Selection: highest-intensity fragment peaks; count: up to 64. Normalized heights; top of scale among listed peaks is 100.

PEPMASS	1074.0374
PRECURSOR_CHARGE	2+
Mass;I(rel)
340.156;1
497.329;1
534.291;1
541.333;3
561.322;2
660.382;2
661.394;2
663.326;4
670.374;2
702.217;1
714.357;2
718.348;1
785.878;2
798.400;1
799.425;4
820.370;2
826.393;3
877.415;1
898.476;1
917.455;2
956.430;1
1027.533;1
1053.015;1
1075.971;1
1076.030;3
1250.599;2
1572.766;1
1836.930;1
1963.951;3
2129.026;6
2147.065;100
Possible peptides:
* ALEKVEEVEEDSEVLATEK (prob. 90%)
Modifications: none
Elemental formula: C91H151N21O38
Calculated mass: 2146.0529 Da
Precursor error: +3.4 ppm
Intensity explained: 74%
Cleavages seen: 8 of 18
Protein: A-kinase anchor protein 12 (Akap12, Q9WTQ5)
Location: 1048-1066
Measured neutral mass: 2146.060 Da
Order not shown by the fragments: A1-E3, K4-V5, E10-E13, L15-K19
Matched peaks: b5 541.333 | y5 561.322 | y6 660.382 | b6 670.374 | b7 799.425 | b16-NH3++ 877.415 | b8 898.476 | y16++ 917.455 | b9 1027.533 | prec 2147.065

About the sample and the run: Species: Mus musculus. Recorded for this sample: material: sperm from caudal epididymis; time: 8 weeks old; multiplexed genotypes: Tmem232 knockout and wild type. The protease used was trypsin. Instrument used: timsTOF Pro. Multiply charged fragments may be listed at their singly charged m/z, since the data were charge-deconvoluted.